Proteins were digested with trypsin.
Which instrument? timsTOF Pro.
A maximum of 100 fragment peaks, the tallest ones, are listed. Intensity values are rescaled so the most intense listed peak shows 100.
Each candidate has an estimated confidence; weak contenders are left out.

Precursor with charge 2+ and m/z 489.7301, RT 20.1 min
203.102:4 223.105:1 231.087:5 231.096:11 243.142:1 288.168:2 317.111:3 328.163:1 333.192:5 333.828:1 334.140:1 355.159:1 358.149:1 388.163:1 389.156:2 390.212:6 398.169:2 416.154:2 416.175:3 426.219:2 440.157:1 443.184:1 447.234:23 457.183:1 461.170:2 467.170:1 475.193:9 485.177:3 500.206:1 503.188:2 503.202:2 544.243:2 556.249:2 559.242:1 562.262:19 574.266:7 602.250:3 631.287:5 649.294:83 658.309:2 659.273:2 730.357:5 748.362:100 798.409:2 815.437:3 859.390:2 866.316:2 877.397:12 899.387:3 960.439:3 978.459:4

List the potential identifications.
TEVSDGGWK
Match probability: 99%
Close rivals: none

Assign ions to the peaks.
333.192 y2
390.212 y3
447.234 y4
562.262 y5
649.294 y6
748.362 y7
877.397 y8
231.096 b2
631.287 y6-H2O
730.357 y7-H2O
859.390 y8-H2O
203.102 a2
317.111 SDGG internal
416.154 DGGW internal

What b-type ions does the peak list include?
b2.